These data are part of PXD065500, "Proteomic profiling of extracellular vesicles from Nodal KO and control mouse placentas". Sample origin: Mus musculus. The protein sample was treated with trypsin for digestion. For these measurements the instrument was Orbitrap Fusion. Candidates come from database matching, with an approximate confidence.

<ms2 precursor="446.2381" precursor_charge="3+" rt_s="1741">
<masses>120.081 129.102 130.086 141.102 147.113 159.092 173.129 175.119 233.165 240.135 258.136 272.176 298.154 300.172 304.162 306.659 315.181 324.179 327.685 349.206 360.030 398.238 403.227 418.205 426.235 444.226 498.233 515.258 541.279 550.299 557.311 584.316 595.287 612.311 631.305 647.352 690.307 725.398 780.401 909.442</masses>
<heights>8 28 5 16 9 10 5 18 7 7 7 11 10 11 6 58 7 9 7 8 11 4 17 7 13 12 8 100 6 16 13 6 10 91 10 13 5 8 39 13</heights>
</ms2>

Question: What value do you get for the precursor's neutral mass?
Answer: Neutral mass: 1335.692 Da; formula: (m/z − 1.00728) × 3.

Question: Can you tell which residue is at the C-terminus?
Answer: Arginine (R).

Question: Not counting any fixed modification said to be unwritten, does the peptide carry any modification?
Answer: No modification to report.

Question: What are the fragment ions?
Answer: [(175.119, "y1"), (304.162, "y2"), (418.205, "y3"), (515.258, "y4"), (258.136, "y4²⁺"), (612.311, "y5"), (306.659, "y5²⁺"), (780.401, "y7"), (909.442, "y8"), (300.172, "b2"), (557.311, "b4"), (327.685, "b5²⁺"), (725.398, "b6"), (498.233, "y4-NH3"), (595.287, "y5-NH3"), (272.176, "a2"), (315.181, "internal WK"), (426.235, "internal KEPA"), (444.226, "internal WKE"), (541.279, "internal WKEP"), (159.092, "imm(W)")]

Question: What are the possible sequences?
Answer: {"IWKEPAPPNER": 0.99}

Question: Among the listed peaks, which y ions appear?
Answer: y1, y2, y3, y4, y5, y7 and y8.

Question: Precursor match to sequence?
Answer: The calculated m/z comes out at 446.2385, for an error of -0.8 ppm.